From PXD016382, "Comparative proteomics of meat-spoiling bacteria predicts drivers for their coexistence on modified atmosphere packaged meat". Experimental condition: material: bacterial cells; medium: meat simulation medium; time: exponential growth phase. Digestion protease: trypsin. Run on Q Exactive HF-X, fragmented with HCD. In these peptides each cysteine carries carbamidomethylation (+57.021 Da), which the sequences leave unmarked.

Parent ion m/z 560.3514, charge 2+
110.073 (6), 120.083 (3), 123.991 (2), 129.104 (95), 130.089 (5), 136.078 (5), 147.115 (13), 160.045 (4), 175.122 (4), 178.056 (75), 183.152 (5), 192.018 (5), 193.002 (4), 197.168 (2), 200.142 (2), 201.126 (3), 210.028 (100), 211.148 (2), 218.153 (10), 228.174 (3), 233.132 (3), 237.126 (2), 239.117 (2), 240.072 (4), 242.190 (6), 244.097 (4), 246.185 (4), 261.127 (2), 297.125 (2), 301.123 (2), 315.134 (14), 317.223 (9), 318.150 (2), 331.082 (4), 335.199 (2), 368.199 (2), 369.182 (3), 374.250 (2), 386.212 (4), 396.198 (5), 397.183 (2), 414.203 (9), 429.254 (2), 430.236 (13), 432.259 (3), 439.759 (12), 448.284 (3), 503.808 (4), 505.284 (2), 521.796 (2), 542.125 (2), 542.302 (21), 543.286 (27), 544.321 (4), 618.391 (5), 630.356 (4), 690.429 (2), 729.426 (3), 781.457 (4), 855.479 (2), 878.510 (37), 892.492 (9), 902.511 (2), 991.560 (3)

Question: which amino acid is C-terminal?
The residue is lysine (K).

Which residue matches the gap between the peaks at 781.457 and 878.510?
Difference 97.053, in line with proline (P) (residue mass 97.053).

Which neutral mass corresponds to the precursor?
The calculation (m/z − 1.00728) × 2 returns 1118.688 Da.

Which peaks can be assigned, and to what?
mz,ion
147.12,y1 +K
335.20,y3 +ST
448.28,y4 +I
618.39,y6 +GI
781.46,y7 +Y
878.51,y8 +P
439.76,y8^2
503.81,y9^2 +K
242.19,b2 +IK
129.10,y1-H2O
130.09,y1-NH3
542.30,b5-NH3
136.08,imm. Y

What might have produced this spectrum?
IKPYGIISTK - 99%

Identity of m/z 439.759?
Assignment for m/z 439.759: y8^2, i.e. the last 8 residues (PYGIISTK), charge 2+.